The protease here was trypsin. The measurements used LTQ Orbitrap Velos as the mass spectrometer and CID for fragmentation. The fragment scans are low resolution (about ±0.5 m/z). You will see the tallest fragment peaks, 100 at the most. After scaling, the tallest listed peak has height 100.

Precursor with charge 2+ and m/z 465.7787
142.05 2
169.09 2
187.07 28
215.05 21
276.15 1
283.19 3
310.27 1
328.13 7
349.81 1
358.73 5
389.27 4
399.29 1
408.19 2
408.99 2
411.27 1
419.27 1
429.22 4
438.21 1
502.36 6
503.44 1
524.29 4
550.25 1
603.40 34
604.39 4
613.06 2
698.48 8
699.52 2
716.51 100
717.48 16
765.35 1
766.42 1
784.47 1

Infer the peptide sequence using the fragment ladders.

Neutral mass 929.543 Da (precursor m/z 465.7787, 2+).

y ions in order from the C-terminus, measured from water plus a proton (19.018):
y2 276.15: +257.13 = a gap (could be A + W, or C(+57.02) + P, or E + K/Q, or R + T, in either order)
y3 389.27: +113.12 = L/I
y4 502.36: +113.09 = L/I
y5 603.40: +101.04 = T
y6 716.51: +113.11 = L/I
Remainder from the last y ion to MH+: 214.04 = a gap (could be D + V, or L/I + T, in either order)

Starting from a proton (1.007), the b series reads from the N-terminus:
b2 215.05: +214.04 = a gap (could be D + V, or L/I + T, in either order)
b3 328.13: +113.08 = L/I
b4 429.22: +101.09 = T
b? 784.47: +355.25 = residues left unassigned
From the end of the b ladder to the whole peptide (MH+, less water): 128.07 = K/Q

b 784.47 plus y 276.15 differs from the neutral mass plus two protons by 129.06 = E

These steps get as far as {214.04}LTLLE(K/Q), leaving the gaps open. Mass does not tell L from I, so L stands for either.

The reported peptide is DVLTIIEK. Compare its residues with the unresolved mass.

DV weighs 214.095, for the gap of 214.04.
Peptide mass: 929.543 Da (calculated).

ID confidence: 99%
What each peak is:
m/z 276.15: y2
m/z 389.27: y3
m/z 502.36: y4
m/z 603.40: y5
m/z 716.51: y6
m/z 358.73: y6++
m/z 215.05: b2
m/z 328.13: b3
m/z 429.22: b4
m/z 784.47: b7
m/z 698.48: y6-H2O
m/z 524.29: b5-H2O
m/z 187.07: a2
m/z 503.44: y4 M+1
m/z 604.39: y5 M+1
m/z 717.48: y6 M+1